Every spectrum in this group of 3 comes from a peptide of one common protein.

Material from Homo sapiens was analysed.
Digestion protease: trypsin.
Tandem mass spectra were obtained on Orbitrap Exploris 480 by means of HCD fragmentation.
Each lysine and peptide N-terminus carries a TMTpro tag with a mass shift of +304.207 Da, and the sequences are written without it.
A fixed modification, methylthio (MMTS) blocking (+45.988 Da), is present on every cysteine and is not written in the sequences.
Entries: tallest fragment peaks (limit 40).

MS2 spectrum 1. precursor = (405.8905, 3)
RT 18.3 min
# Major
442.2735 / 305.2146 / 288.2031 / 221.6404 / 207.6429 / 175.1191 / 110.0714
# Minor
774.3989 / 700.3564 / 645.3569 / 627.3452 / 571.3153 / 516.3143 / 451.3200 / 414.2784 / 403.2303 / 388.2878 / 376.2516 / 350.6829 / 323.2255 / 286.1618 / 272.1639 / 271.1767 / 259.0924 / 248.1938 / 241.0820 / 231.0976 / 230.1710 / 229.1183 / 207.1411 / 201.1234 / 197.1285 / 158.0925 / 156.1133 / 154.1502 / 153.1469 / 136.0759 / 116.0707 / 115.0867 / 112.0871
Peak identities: H immonium 110.0714, R-NH3 immonium 112.0871, y1-NH3 158.0925, y1 175.1191, ID-CO internal 201.1234, b1++ 221.6404, ID internal 229.1183, EE-CO internal 231.0976, EE-H2O internal 241.0820, EE internal 259.0924, y2-NH3 271.1767, b2++ 286.1618, y2 288.2031, tag ion 305.2146, b3++ 350.6829, y3 403.2303, a1 414.2784, b1 442.2735, y4 516.3143, b2 571.3153, y5-H2O 627.3452, y5 645.3569, b3 700.3564, y6 774.3989
Match: HEEIDLR
How sure: 99%

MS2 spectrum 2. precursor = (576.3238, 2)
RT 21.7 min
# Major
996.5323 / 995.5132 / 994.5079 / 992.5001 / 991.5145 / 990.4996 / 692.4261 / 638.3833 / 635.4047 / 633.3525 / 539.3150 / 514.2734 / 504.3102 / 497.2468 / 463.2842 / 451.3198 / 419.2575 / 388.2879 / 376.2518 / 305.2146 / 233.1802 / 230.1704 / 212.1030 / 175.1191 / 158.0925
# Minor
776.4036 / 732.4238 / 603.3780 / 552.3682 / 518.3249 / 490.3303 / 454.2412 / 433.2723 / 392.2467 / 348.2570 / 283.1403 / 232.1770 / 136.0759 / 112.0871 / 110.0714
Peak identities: R-NH3 immonium 112.0871, Y immonium 136.0759, y1-NH3 158.0925, y1 175.1191, PNA internal 283.1403, tag ion 305.2146, a1 348.2570, b1 376.2518, y5-NH3 497.2468, y5 514.2734, b2 539.3150, b3 638.3833, y7 776.4036
Match: AYVPNAGR
How sure: 95%

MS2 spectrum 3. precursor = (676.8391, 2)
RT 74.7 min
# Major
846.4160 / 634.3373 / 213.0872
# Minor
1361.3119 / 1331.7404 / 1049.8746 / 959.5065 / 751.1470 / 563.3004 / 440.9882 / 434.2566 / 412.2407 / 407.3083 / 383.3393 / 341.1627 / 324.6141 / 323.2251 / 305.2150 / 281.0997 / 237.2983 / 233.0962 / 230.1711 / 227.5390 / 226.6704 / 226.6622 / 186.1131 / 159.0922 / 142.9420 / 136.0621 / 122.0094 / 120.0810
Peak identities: PD internal 213.0872, y2 281.0997, tag ion 305.2150, b1 434.2566, b2 563.3004, b3 634.3373, b5 846.4160, b6 959.5065
Match: EEAPDILCL
How sure: 99%

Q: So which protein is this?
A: DNA repair nuclease/redox regulator APEX1 (APEX1, P27695).

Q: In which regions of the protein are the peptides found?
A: EEAPDILCL (86-94), AYVPNAGR (170-177), HEEIDLR (215-221).

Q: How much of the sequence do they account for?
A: They account for 24 of the protein's 318 residues (8%).